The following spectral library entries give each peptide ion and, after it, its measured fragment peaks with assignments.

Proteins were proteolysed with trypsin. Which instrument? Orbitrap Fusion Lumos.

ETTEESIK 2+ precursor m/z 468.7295
102.055 34 a1
116.545 11
119.962 10
129.101 20 y1-H2O
130.086 37 y1-NH3
133.031 11
136.062 29
140.070 64
142.679 14
147.113 66 y1
150.316 12
152.137 12
166.854 12
167.166 13
185.092 62
195.077 21
203.102 43 a2
213.086 36 b2-H2O
231.097 33 b2
260.196 16 y2
268.126 17
296.124 19
328.115 19
341.653 15
344.682 20 y6-H2O 2+
347.228 57 y3
360.140 16 internal-TEE
370.711 42
379.718 21
386.197 19
419.700 44
432.709 22
458.260 40 y4-H2O
476.269 70 y4
587.308 32 y5-H2O
605.312 100 y5
706.359 96 y6
807.407 17 y7
Reliability: 0.99

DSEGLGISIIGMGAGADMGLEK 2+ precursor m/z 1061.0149
143.118 12 internal-GL-CO
171.113 10 internal-GL
187.071 8 internal-EG
203.066 11 b2
258.145 17 y2-H2O
274.103 14 internal-SEG
276.155 12 y2
314.098 10 b3-H2O
353.215 14
371.119 16 b4-H2O
371.227 8 y3-H2O
389.130 25 b4
426.199 9
446.261 36 y4
457.193 17
474.216 14 a5
484.203 11 b5-H2O
502.212 11 b5
541.221 19 b6-H2O
559.231 19 b6
560.219 12
571.237 12
577.302 64 y5
628.261 11
644.320 10
654.306 16 b7-H2O
673.302 15
692.327 28 y6
723.329 8
741.342 24 b8-H2O
763.365 11 y7
820.386 43 y8
891.424 21 y9
948.444 66 y10
1079.484 24 y11
1136.505 100 y12
1249.591 64 y13
1362.675 16 y14
1449.704 44 y15
1619.811 15 y17
Reliability: 0.99